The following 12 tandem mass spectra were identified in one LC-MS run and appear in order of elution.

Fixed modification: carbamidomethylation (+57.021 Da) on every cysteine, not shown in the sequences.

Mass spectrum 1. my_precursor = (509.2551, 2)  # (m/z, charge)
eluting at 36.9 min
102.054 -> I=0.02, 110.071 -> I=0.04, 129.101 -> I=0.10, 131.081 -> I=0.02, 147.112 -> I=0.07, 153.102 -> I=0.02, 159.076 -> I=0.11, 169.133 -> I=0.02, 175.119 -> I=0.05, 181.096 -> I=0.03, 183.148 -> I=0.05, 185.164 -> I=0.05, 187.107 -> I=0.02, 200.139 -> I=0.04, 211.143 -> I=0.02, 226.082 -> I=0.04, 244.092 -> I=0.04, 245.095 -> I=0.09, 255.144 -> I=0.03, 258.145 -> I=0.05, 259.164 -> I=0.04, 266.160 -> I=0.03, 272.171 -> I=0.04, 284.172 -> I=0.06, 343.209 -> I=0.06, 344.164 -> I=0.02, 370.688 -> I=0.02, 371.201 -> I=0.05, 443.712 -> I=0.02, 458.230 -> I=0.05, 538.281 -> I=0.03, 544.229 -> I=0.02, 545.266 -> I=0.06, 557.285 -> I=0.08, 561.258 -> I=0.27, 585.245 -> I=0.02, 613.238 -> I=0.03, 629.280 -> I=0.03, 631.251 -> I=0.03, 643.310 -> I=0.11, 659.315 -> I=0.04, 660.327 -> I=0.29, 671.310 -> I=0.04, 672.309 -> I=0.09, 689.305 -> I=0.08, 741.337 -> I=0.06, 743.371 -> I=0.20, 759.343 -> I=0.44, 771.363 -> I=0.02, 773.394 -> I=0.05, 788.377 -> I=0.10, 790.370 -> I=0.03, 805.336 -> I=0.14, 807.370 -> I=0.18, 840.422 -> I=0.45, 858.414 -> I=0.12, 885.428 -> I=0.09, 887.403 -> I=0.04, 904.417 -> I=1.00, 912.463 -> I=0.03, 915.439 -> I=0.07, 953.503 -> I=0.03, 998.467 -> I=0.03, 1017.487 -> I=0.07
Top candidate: LPM[Oxidation]VGNNEK
Confidence in the match: 99%
Other possibilities: n/a
Share of listed intensity explained: 48% | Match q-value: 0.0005
Matched peaks: {"y1": 147.112, "y5": 561.258, "y6": 660.327, "y7": 807.370, "y8": 904.417, "b2": 211.143, "y1-H2O": 129.101, "y2-H2O": 258.145, "y5-NH3": 544.229, "y6-NH3": 643.310, "y8-CH4SO": 840.422, "y8-NH3": 887.403, "y8-H2O++": 443.712, "a2": 183.148, "internal-PM[Oxidation]V": 344.164, "immonium E": 102.054}

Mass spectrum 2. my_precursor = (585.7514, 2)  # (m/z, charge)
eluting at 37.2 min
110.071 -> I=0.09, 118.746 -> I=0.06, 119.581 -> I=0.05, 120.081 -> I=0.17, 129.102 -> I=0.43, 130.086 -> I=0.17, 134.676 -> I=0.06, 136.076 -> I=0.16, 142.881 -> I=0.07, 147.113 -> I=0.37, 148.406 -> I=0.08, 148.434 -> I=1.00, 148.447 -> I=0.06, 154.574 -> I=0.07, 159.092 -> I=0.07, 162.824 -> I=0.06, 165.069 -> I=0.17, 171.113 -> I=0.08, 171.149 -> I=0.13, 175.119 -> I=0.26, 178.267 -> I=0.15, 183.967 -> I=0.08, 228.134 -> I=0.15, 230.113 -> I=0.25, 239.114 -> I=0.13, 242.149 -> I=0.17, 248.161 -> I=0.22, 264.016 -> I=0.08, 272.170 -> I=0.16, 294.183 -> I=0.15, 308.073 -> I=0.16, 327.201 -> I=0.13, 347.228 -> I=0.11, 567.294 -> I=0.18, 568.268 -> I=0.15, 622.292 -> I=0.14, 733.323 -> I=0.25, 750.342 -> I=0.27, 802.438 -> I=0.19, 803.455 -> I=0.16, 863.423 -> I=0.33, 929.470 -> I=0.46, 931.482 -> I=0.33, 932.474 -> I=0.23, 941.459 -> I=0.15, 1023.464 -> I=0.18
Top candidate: M[Oxidation]CLQCDVTK
Confidence in the match: 99%
Other possibilities: n/a
Share of listed intensity explained: 31% | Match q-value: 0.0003
Matched peaks: {"y1": 147.113, "y2": 248.161, "y3": 347.228, "y5": 622.292, "y6": 750.342, "y7": 863.423, "y8": 1023.464, "b2": 308.073, "y1-H2O": 129.102, "y1-NH3": 130.086, "y6-NH3": 733.323}

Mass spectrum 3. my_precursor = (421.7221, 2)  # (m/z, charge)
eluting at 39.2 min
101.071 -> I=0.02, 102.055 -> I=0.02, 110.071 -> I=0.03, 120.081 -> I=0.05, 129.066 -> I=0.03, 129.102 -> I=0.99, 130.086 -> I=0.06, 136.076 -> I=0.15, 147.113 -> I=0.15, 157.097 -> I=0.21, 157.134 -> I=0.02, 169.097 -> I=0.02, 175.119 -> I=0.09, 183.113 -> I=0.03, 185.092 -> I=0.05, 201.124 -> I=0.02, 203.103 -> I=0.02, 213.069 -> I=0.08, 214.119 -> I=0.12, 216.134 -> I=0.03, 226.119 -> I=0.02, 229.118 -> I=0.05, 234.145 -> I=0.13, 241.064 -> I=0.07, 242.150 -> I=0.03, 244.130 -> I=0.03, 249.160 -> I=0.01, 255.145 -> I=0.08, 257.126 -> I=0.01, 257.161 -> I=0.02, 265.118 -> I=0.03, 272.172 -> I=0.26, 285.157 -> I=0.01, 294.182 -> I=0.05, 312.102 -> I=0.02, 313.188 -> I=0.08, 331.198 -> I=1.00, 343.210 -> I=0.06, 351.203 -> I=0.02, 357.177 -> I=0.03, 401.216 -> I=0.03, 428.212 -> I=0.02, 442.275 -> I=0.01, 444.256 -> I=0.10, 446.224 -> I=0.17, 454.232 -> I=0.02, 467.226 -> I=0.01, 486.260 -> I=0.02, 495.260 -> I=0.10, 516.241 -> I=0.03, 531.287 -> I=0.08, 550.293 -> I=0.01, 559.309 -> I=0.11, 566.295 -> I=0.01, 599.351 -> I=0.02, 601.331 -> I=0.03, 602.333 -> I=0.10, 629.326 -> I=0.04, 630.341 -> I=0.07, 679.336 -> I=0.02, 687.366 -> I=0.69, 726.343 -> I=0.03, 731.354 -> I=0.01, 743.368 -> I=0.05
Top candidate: VNLDEPR
Confidence in the match: 90%
Other possibilities: n/a
Share of listed intensity explained: 12% | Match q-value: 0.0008 | Protein match: Sideroflexin (g.49915, A0A1B6ESI5)
Matched peaks: {"y1": 175.119, "y2": 272.172, "y3": 401.216, "y4": 516.241, "y5": 629.326, "y6": 743.368, "b2": 214.119, "y2-NH3": 255.145, "y6-NH3": 726.343, "immonium E": 102.055}
Probably mixed in: GVGAIDPSK, 2+, precursor 422.23. Ions: y1 147.113, b2 157.097, y2 234.145, b4 285.157, y3 331.198, y4 446.224, y5 559.309, y6 630.341, y7 687.366

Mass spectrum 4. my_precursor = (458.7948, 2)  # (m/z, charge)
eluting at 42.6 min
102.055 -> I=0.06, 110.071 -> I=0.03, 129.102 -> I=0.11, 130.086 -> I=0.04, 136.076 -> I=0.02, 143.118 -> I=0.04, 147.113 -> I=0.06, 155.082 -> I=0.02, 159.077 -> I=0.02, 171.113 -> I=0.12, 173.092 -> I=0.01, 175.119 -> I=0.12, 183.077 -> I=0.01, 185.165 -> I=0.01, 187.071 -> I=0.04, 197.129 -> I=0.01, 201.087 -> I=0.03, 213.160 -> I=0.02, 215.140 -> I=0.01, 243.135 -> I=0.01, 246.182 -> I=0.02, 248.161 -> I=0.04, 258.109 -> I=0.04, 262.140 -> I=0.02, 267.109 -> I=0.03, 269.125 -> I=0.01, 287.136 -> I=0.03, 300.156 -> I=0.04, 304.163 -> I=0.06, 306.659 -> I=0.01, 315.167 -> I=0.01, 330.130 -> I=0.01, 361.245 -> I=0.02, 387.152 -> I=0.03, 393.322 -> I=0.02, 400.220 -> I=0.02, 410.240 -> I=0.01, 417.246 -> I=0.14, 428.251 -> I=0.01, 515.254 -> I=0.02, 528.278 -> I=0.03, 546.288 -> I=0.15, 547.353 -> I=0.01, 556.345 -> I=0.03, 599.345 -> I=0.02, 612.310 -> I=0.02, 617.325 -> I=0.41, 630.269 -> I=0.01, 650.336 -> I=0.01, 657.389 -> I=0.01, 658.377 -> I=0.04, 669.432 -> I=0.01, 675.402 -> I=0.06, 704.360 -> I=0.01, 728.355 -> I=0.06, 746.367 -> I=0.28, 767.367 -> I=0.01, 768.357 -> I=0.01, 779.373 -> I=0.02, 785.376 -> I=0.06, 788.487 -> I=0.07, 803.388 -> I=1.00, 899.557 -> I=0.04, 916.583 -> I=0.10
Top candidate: KLQSVLTK
Confidence in the match: 85%
Other possibilities: n/a
Share of listed intensity explained: 15% | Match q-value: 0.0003 | Protein match: Peptidase M13 N-terminal domain-containing protein (g.14296, A0A1B6FVN9)
Matched peaks: {"y1": 147.113, "y2": 248.161, "y3": 361.245, "y6": 675.402, "y7": 788.487, "b5": 556.345, "b6": 669.432, "y1-H2O": 129.102, "y1-NH3": 130.086, "y6-H2O": 657.389, "y6-NH3": 658.377, "parent": 916.583}
Probably mixed in: LGEAEIER, 2+, precursor 458.74. Ions: b2 171.113, y1 175.119, b3 300.156, y2 304.163, y3 417.246, y4 546.288, y5 617.325, y6 746.367, y7 803.388

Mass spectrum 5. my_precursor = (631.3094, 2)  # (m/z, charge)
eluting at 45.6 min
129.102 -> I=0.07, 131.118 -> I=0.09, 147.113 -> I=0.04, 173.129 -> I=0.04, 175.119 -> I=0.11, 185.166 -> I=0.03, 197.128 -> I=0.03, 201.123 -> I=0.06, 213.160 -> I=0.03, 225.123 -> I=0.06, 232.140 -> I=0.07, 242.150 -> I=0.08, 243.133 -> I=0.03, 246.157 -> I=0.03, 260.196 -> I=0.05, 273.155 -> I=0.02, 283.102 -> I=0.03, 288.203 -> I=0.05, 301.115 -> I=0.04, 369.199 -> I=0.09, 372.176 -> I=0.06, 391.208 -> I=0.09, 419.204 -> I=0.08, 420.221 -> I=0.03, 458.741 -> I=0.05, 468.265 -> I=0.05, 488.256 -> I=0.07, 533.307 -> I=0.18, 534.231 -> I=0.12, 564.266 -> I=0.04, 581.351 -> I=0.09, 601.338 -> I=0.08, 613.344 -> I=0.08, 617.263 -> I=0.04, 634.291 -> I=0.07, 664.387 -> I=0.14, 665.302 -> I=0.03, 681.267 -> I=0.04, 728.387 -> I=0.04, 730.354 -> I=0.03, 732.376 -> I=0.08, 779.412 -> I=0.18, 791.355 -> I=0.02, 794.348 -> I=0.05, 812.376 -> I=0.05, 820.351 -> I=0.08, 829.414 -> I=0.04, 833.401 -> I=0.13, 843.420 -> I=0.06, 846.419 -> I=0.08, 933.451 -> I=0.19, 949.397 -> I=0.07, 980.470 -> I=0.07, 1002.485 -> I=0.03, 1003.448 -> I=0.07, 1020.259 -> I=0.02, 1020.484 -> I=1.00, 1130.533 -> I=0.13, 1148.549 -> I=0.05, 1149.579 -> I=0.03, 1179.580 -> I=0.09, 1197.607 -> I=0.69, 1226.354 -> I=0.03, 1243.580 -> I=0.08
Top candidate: [Gln->pyro-Glu]-QGIHDM[Oxidation]LVHGR
Confidence in the match: 90%
Other possibilities: n/a
Share of listed intensity explained: 24% | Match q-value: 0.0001 | Protein match: Parkin coregulated gene protein homolog (g.27822, A0A1B6G4I2)
Matched peaks: {"y1": 175.119, "y2": 232.140, "y3": 369.199, "y4": 468.265, "y5": 581.351, "y6": 728.387, "y7": 843.420, "y8": 980.470, "b4": 419.204, "b5": 534.231, "b6": 681.267, "b7": 794.348, "y6-CH4SO": 664.387, "y7-CH4SO": 779.412, "b6-CH4SO": 617.263, "b7-CH4SO": 730.354, "b8-CH4SO": 829.414, "a4": 391.208}
Probably mixed in: IQSSNMLNQAR, 2+, precursor 631.32. Ions: b2 242.150, y2 246.157, y4 488.256, y5 601.338, y6 732.376, y7 846.419, y8 933.451, y9 1020.484, y10 1148.549

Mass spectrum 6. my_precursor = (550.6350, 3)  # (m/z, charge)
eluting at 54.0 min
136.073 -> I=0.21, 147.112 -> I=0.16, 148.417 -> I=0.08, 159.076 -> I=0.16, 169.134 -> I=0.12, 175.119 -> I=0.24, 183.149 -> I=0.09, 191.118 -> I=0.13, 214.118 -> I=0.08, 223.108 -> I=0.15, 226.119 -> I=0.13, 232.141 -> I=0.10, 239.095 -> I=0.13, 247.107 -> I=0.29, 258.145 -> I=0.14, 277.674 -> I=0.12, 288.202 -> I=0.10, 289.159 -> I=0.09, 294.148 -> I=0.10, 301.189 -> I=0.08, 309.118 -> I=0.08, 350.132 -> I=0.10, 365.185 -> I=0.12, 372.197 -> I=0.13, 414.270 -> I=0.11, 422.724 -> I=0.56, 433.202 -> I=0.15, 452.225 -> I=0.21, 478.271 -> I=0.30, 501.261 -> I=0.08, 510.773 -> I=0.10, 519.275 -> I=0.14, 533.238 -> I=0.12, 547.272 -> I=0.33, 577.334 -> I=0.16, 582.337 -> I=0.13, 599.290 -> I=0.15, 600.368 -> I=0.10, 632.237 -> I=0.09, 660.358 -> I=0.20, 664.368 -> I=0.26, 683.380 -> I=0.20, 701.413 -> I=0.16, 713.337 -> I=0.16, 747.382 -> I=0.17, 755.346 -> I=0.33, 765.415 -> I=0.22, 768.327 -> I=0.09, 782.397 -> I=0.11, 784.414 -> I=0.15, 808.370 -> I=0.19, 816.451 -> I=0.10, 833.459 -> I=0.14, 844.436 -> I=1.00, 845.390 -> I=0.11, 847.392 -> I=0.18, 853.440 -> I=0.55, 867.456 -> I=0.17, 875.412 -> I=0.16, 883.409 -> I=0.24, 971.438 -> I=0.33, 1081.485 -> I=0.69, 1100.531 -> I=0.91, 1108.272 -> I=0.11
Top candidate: SQRPITTTTSVLAM[Oxidation]K
Confidence in the match: 99%
Other possibilities: n/a
Share of listed intensity explained: 19% | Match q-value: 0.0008 | Protein match: Proteasome subunit beta (g.25337, A0A1B6GG72)
Matched peaks: {"y1": 147.112, "y2": 294.148, "y3": 365.185, "y4": 478.271, "y5": 577.334, "y6": 664.368, "y7": 765.415, "b3": 372.197, "b5": 582.337, "b6": 683.380, "y3-CH4SO": 301.189, "y4-CH4SO": 414.270, "y6-CH4SO": 600.368, "y7-CH4SO": 701.413, "b4-NH3": 452.225}

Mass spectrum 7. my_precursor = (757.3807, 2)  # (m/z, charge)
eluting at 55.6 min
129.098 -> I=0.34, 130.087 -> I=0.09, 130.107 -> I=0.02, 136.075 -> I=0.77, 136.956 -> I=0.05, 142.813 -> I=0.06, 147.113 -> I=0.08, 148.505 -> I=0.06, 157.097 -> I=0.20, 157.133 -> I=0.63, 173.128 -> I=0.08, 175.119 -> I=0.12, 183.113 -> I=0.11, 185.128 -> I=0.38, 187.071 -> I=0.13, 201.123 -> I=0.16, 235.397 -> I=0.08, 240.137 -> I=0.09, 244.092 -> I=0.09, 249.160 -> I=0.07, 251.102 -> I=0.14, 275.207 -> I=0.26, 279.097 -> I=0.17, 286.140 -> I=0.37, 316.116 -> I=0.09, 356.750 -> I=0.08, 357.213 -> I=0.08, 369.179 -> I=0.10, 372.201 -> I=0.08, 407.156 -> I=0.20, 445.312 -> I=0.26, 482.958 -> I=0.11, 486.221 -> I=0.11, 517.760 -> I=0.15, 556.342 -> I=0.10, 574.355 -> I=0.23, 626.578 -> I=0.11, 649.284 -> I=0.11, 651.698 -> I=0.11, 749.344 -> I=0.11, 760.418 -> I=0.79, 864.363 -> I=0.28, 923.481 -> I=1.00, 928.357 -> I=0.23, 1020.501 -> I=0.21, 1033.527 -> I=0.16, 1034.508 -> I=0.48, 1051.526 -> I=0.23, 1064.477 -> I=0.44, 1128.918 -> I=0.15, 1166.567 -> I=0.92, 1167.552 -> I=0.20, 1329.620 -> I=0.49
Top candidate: ALYDQYGEEGLKK
Confidence in the match: 99%
Other possibilities: n/a
Share of listed intensity explained: 63% | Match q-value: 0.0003 | Protein match: J domain-containing protein (g.23900, A0A1B6F5N3)
Matched peaks: {"y1": 147.113, "y2": 275.207, "y4": 445.312, "y5": 574.355, "y7": 760.418, "y8": 923.481, "y10": 1166.567, "y11": 1329.620, "b2": 185.128, "y1-NH3": 130.087, "y5-H2O": 556.342, "y7-NH3++": 372.201, "y9-H2O": 1033.527, "y9-NH3": 1034.508, "y9-NH3++": 517.760, "a2": 157.133, "internal-GE": 187.071, "internal-DQ": 244.092, "internal-YD-CO": 251.102, "internal-YD": 279.097, "internal-GEE": 316.116, "internal-YDQ": 407.156, "immonium Y": 136.075}

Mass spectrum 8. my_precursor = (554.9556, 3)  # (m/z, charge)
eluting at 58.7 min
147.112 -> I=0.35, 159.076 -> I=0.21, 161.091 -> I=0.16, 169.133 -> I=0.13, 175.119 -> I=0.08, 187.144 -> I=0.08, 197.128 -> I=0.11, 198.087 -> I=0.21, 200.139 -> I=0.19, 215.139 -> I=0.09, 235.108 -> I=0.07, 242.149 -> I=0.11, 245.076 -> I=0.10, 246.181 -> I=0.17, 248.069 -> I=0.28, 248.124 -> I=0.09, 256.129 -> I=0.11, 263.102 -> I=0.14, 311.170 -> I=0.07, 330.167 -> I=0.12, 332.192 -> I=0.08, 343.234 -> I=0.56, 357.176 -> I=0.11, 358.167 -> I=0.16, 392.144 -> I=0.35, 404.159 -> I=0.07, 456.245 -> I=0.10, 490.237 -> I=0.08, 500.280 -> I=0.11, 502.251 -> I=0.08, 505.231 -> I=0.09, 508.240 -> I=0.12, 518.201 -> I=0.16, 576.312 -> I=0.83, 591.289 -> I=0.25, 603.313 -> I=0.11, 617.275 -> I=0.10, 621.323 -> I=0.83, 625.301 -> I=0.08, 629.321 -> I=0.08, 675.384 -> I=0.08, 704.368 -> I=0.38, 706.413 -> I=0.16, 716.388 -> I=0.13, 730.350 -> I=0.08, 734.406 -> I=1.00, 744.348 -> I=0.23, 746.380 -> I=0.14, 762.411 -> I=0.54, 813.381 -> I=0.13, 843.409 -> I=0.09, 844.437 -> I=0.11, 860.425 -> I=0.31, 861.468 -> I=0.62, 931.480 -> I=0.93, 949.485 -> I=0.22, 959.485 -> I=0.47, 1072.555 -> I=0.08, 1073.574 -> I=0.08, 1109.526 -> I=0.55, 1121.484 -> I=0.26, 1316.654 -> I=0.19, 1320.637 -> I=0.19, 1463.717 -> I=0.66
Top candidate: AKFDEIVNCKDPVK
Confidence in the match: 99%
Other possibilities: n/a
Share of listed intensity explained: 31% | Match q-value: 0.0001 | Protein match: NADH dehydrogenase [ubiquinone] 1 beta subcomplex subunit 9 (g.20519, A0A1B6FYR4)
Matched peaks: {"y1": 147.112, "y2": 246.181, "y3": 343.234, "y6": 746.380, "y7": 860.425, "y8": 959.485, "y11": 1316.654, "y12": 1463.717, "b2": 200.139, "b6": 704.368, "b10++": 603.313, "b11": 1320.637, "y7-NH3": 843.409, "internal-FDE": 392.144, "internal-CKD": 404.159, "internal-EIVN": 456.245, "internal-FDEI": 505.231, "internal-NCKD": 518.201}
Probably mixed in: KYSELIQSAA, 2+, precursor 555.29. Ions: y2 161.091, y3 248.124, b4 508.240, b5 621.323, b6 734.406

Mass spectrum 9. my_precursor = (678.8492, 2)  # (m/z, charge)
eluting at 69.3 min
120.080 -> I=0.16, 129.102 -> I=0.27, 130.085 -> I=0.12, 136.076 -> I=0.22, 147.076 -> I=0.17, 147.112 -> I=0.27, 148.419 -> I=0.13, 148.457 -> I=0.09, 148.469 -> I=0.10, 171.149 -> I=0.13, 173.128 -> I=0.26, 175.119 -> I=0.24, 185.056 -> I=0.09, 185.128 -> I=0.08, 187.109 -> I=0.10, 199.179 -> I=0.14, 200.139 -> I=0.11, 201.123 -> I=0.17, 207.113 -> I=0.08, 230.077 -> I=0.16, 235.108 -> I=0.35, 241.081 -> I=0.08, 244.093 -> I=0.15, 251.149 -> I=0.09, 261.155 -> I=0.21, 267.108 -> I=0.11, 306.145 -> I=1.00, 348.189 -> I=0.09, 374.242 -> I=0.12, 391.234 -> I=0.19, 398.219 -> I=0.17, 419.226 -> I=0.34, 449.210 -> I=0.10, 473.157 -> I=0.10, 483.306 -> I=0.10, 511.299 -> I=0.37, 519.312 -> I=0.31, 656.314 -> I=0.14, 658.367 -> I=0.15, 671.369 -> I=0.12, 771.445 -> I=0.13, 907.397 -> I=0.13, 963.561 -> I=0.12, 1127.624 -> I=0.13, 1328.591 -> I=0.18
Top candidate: DNNEILFHINK
Confidence in the match: 99%
Other possibilities: n/a
Share of listed intensity explained: 29% | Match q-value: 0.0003 | Protein match: AMP-dependent synthetase/ligase domain-containing protein (g.21919, A0A1B6FBG4)
Matched peaks: {"y1": 147.112, "y2": 261.155, "y3": 374.242, "y4": 511.299, "y5": 658.367, "y6": 771.445, "y9": 1127.624, "b2": 230.077, "b4": 473.157, "y1-H2O": 129.102, "y1-NH3": 130.085, "internal-LFH": 398.219, "immonium F": 120.080}

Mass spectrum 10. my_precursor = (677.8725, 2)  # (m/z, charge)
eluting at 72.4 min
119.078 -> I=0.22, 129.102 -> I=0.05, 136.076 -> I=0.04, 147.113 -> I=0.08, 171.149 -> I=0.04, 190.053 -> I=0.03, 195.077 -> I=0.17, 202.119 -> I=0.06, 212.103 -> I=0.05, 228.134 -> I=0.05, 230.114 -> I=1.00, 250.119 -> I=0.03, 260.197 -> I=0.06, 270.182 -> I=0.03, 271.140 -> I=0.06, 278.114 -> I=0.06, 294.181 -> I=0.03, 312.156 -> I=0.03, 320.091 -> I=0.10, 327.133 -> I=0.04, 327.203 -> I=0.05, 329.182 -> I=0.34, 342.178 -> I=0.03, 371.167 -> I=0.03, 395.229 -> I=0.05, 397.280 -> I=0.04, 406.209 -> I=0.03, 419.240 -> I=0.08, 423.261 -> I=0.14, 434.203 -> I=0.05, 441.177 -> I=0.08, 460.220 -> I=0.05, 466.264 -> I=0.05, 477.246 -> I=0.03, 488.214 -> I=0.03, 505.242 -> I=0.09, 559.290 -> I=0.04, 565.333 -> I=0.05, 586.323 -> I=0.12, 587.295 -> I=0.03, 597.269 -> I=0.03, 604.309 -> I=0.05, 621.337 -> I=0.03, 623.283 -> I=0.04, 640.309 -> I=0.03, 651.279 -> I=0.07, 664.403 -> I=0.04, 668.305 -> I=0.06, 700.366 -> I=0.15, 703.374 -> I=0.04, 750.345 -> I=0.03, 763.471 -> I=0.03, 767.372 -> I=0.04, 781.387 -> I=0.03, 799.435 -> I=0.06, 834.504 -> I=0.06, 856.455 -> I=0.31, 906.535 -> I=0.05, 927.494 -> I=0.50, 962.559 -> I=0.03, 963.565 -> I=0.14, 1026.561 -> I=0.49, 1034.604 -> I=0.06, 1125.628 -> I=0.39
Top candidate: TQVVAGVNYYLK
Confidence in the match: 99%
Other possibilities: n/a
Share of listed intensity explained: 68% | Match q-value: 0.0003
Matched peaks: {"y1": 147.113, "y2": 260.197, "y3": 423.261, "y4": 586.323, "y5": 700.366, "y6": 799.435, "y7": 856.455, "y8": 927.494, "y9": 1026.561, "y10": 1125.628, "b2": 230.114, "b3": 329.182, "y1-H2O": 129.102, "b2-H2O": 212.103, "b3-NH3": 312.156, "a2": 202.119, "internal-QV": 228.134, "internal-NY-CO": 250.119, "internal-VVA": 270.182, "internal-GVN": 271.140, "internal-NY": 278.114, "internal-YY": 327.133, "internal-QVV": 327.203, "internal-AGVN": 342.178, "internal-GVNY": 434.203, "internal-NYY": 441.177, "immonium Y": 136.076}
Probably mixed in: GDM[Oxidation]AGAAVVVATFK, 2+, precursor 676.85. Ions: y2 294.181, b3 320.091, y3 395.229, y4 466.264, y5 565.333, y6 664.403, y7 763.471, y8 834.504

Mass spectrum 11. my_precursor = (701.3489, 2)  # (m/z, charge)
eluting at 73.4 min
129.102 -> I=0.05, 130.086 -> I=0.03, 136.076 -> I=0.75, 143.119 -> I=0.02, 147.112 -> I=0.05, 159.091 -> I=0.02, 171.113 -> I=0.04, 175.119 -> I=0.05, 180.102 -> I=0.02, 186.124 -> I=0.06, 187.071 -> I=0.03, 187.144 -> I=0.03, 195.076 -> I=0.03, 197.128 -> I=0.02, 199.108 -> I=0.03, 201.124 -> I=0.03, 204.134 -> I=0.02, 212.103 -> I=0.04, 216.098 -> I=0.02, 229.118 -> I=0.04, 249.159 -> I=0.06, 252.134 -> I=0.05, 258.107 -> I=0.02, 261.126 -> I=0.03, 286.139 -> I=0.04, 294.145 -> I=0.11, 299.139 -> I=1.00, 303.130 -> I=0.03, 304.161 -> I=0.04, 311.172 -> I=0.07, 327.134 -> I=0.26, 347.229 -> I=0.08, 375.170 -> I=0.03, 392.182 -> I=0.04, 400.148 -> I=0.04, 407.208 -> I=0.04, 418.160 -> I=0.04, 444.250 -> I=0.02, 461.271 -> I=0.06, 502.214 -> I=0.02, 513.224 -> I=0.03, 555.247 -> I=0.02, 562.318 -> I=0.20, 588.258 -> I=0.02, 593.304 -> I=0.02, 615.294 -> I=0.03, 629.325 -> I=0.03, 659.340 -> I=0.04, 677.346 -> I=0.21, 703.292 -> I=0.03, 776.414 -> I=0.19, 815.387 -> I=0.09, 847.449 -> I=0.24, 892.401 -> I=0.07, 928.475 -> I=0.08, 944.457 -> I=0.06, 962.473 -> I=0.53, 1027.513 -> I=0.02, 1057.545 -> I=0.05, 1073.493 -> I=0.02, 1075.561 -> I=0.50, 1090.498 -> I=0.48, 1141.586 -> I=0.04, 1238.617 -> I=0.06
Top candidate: YYLDAVDTNSLK
Confidence in the match: 99%
Other possibilities: n/a
Share of listed intensity explained: 72% | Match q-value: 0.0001 | Protein match: Malonyl-CoA decarboxylase C-terminal domain-containing protein (g.17887, A0A1B6GPL9)
Matched peaks: {"y1": 147.112, "y3": 347.229, "y4": 461.271, "y5": 562.318, "y6": 677.346, "y7": 776.414, "y8": 847.449, "y9": 962.473, "y10": 1075.561, "y11": 1238.617, "b2": 327.134, "b4": 555.247, "y1-H2O": 129.102, "y1-NH3": 130.086, "y4-NH3": 444.250, "y6-H2O": 659.340, "y9-H2O": 944.457, "y10-H2O": 1057.545, "a2": 299.139, "internal-AV-CO": 143.119, "internal-AV": 171.113, "internal-DA": 187.071, "internal-SL": 201.124, "internal-TN": 216.098, "internal-LD": 229.118, "internal-DAV": 286.139, "internal-TNS": 303.130, "internal-YLD": 392.182, "immonium Y": 136.076}
Probably mixed in: NPVPTPSWDTMR, 2+, precursor 700.83. Ions: y1 175.119, b2 212.103, b3 311.172, y3 407.208, y7 892.401, y9 1090.498

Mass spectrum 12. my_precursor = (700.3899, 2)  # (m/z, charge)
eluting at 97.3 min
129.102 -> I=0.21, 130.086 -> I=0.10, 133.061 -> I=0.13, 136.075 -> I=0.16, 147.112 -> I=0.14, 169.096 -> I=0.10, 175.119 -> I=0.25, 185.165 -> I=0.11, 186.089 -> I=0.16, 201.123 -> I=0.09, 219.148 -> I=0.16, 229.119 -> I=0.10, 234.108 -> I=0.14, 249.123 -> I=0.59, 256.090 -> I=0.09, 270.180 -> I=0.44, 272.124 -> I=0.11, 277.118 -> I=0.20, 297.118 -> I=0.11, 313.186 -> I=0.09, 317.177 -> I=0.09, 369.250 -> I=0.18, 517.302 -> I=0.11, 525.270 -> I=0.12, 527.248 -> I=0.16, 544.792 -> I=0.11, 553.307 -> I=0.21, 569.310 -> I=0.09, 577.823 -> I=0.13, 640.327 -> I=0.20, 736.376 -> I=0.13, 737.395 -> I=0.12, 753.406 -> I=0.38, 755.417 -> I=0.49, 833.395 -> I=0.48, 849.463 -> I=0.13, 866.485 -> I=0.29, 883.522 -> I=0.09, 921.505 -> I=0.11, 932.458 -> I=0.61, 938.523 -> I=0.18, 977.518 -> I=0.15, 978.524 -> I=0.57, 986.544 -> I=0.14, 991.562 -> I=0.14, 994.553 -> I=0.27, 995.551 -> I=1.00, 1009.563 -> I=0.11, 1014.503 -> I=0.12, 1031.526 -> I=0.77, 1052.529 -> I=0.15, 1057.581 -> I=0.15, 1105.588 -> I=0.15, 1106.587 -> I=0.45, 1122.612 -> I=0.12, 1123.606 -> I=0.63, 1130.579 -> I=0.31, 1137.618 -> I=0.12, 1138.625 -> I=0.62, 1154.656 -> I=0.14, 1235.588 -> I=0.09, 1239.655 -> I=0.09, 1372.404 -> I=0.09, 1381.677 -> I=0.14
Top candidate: GVLVVVMNNLADR
Confidence in the match: 90%
Other possibilities: n/a
Share of listed intensity explained: 23% | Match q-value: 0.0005 | Protein match: DhaK domain-containing protein (g.24689, A0A1B6G9A8)
Matched peaks: {"y1": 175.119, "y7": 833.395, "y8": 932.458, "y9": 1031.526, "y10": 1130.579, "b3": 270.180, "b4": 369.250, "y9-NH3": 1014.503, "a2": 129.102}

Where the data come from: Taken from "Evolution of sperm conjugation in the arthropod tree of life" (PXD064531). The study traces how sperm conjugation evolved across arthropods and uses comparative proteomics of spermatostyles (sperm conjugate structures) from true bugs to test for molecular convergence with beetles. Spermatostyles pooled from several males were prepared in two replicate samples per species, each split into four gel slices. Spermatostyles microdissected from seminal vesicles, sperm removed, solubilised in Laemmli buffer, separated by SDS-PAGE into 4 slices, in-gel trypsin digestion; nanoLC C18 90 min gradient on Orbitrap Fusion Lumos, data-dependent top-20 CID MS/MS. Conditions of this sample: organism: Cuerna striata; material: spermatostyles (pooled from several males); extract: SDS-PAGE gel slice, in-gel tryptic digest; fraction: gel slice 3. Digestion enzyme: trypsin. Acquired on Orbitrap Fusion Lumos.